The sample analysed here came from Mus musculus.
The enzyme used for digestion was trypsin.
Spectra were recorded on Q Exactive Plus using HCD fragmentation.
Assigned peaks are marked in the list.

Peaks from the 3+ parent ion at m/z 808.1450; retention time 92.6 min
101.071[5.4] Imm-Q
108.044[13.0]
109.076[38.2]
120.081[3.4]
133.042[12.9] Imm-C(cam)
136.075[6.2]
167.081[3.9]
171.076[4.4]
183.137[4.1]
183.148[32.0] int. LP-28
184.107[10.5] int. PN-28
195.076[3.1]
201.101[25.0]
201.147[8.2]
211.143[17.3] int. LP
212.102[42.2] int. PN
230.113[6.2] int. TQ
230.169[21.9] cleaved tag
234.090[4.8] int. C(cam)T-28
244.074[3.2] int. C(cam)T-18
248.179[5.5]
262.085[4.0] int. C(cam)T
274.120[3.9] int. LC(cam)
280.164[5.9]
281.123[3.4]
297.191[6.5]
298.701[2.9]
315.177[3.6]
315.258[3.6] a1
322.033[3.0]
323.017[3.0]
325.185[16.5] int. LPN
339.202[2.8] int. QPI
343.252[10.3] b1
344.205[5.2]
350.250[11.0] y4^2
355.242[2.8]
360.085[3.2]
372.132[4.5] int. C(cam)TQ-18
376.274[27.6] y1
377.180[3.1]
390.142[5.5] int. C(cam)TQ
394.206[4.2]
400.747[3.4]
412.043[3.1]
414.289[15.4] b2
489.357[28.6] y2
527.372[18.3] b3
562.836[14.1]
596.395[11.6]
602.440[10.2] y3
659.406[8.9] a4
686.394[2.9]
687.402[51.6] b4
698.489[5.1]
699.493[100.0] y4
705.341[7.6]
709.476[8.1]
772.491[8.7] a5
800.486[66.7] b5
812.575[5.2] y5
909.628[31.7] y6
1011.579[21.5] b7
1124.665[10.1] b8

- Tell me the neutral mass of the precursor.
  It comes to 2421.413 Da, via (m/z − 1.00728) × 3.

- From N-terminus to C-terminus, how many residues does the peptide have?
  Peptide length = 17 residues.

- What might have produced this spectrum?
  (tmt)-IALC(cam)LPNIC(cam)TQPIPLLK(tmt)
Assignment confidence: 0.99

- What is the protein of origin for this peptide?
  Poly(ADP-ribose) glycohydrolase (Parg, O88622), residues 593 to 609.

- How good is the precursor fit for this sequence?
  The calculated m/z is 808.1492, so the error is -5.2 ppm.

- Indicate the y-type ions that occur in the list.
  y1, y2, y3, y4, y5 and y6.